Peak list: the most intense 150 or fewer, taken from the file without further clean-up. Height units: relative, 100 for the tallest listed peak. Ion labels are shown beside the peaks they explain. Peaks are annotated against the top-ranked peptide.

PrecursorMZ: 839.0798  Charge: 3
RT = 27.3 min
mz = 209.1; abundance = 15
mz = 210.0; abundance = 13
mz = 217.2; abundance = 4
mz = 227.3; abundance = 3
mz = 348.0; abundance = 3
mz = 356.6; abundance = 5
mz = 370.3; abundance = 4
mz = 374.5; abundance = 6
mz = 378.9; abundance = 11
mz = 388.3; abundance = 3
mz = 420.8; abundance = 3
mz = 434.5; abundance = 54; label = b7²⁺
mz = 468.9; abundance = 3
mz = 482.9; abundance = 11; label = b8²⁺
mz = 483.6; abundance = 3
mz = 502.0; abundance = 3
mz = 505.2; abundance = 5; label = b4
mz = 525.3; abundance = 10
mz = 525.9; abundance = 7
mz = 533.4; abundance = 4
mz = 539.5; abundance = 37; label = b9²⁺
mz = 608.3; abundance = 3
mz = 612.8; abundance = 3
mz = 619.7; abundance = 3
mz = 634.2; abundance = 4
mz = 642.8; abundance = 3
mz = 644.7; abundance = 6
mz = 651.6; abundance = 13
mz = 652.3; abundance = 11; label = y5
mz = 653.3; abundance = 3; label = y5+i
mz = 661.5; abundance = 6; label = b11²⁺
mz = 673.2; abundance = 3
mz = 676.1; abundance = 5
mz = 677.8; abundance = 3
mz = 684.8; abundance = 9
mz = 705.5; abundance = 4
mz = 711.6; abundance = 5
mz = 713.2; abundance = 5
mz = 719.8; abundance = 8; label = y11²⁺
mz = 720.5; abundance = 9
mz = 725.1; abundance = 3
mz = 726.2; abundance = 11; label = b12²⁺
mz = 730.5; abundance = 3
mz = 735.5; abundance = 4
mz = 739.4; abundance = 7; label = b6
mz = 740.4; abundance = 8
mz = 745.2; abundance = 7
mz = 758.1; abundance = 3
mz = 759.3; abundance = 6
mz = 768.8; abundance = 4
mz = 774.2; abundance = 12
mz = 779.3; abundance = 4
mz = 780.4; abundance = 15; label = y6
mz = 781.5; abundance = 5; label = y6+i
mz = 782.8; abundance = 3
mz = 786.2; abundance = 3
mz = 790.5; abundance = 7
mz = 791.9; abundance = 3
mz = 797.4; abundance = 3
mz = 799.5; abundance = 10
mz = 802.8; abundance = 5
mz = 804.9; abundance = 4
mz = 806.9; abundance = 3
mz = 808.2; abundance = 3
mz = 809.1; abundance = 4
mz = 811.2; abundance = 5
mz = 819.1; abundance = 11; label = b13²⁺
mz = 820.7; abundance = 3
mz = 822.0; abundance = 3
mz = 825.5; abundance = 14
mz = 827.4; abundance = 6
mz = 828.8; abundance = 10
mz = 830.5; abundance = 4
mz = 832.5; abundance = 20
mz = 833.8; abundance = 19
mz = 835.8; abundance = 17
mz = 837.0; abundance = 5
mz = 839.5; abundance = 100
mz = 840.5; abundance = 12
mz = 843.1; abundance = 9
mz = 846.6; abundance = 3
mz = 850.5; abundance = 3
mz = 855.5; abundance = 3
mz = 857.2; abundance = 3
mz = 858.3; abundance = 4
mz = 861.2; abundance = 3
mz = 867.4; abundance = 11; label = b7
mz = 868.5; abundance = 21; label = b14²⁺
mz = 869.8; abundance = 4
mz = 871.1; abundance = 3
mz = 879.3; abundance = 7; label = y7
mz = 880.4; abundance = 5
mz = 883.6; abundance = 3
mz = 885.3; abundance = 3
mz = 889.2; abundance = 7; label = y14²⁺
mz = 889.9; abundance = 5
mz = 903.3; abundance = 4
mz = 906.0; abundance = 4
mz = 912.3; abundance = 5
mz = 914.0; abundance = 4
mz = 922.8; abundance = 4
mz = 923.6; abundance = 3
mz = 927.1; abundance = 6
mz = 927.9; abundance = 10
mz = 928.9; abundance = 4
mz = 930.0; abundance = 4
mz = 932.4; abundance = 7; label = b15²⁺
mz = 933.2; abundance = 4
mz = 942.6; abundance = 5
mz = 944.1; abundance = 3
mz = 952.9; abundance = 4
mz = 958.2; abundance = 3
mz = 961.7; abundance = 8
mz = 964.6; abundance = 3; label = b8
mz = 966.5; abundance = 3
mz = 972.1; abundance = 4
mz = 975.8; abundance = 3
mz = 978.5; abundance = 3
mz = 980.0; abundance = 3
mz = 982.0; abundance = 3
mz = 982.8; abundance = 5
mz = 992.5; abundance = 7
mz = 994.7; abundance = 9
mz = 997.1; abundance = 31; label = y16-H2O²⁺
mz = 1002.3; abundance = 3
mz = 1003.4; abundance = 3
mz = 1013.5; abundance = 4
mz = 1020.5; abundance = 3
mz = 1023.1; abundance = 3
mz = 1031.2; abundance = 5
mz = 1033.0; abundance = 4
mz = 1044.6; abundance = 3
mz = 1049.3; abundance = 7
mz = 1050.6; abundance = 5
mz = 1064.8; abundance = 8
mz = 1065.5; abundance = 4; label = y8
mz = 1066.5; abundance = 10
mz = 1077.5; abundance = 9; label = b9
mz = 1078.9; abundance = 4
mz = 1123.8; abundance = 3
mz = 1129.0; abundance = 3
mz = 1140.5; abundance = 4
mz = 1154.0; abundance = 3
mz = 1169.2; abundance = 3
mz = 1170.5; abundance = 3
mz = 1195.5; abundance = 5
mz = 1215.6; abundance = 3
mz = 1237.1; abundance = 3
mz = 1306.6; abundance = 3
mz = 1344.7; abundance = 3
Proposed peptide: SRFNPHQPIPFEWVQGEQYR
Probability: 0.99
Modified residues: none
Molecular formula: C116H163N33O31
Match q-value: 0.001
Protein match: DUF1080 domain-containing protein (pqn-52, G4SL51)
Observed mass: 2514.218 Da

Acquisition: Origin (species): Caenorhabditis elegans. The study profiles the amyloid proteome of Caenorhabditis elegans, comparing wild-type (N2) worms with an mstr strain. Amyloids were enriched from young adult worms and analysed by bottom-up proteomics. Experimental condition: strain: N2; genotype: wild type; material: whole worms; time: young adult; extract: amyloid enrichment (water-recovered, NaCl-precipitated insoluble fraction). For digestion, trypsin was used. Fragmentation was carried out by HCD, with Orbitrap Fusion Lumos as the instrument. Fragment masses are of low resolution, good to about 0.5 m/z.